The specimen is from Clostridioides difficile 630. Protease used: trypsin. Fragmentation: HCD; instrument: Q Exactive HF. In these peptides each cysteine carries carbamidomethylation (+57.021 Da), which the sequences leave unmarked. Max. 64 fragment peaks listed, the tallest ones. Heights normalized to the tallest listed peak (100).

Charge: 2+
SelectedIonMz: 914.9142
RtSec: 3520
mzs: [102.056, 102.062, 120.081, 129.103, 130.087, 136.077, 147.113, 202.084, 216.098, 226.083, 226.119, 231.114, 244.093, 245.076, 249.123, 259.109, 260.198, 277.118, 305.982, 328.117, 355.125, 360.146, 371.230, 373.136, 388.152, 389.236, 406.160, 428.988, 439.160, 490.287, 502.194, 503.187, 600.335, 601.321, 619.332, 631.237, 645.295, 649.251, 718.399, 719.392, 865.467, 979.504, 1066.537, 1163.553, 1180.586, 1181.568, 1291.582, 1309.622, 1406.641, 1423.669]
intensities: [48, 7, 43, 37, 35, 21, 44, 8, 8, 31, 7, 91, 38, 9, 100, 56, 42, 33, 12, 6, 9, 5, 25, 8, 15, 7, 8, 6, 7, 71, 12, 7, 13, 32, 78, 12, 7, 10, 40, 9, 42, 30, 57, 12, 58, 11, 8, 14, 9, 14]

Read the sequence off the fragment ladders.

The precursor, m/z 914.9142 with charge state 2+, has neutral mass 1827.814 Da.

The y-ion series, read from the C-terminus, with a start of 19.018 (water plus a proton):
y1 147.113: +128.095 = K
y2 260.198: +113.085 = L/I
y3 389.236: +129.038 = E
y4 490.287: +101.051 = T
y5 619.332: +129.045 = E
y6 718.399: +99.067 = V
y7 865.467: +147.068 = F
y8 979.504: +114.037 = N
y9 1066.537: +87.033 = S
y10 1180.586: +114.049 = N
y11 1309.622: +129.036 = E
y12 1423.669: +114.047 = N
From the last y ion to the intact peptide (MH+): 405.15 = an unresolved gap

We read the b series from the N-terminus, starting from a proton (1.007):
b2 277.118: +276.111 = possibly E + F (order not shown)
b3 406.160: +129.042 = E
b5 649.251: +243.091 = possibly D + Q, or E + N, or G + W (order not shown)

From these steps alone: (276.111 Da)ENENSNFVETELK. Mass does not tell L from I, so L stands for either.

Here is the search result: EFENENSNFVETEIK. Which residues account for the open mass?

- EF: calculated 276.111, observed 276.111
Peptide mass: 1827.816 Da (calculated).

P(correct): 99%
Labelled peaks: 147.11 -> y1, 260.20 -> y2, 389.24 -> y3, 490.29 -> y4, 619.33 -> y5, 718.40 -> y6, 865.47 -> y7, 979.50 -> y8, 1066.54 -> y9, 1180.59 -> y10, 1309.62 -> y11, 1423.67 -> y12, 277.12 -> b2, 406.16 -> b3, 649.25 -> b5, 129.10 -> y1-H2O, 130.09 -> y1-NH3, 371.23 -> y3-H2O, 601.32 -> y5-H2O, 1163.55 -> y10-NH3, 1406.64 -> y12-NH3, 259.11 -> b2-H2O, 388.15 -> b3-H2O, 502.19 -> b4-H2O, 503.19 -> b4-NH3, 631.24 -> b5-H2O, 102.06 -> a1, 249.12 -> a2, 202.08 -> int NS, 216.10 -> int EN-CO, 226.08 -> int EN-H2O, 244.09 -> int EN, 355.13 -> int ENE-H2O, 373.14 -> int ENE, 120.08 -> F immonium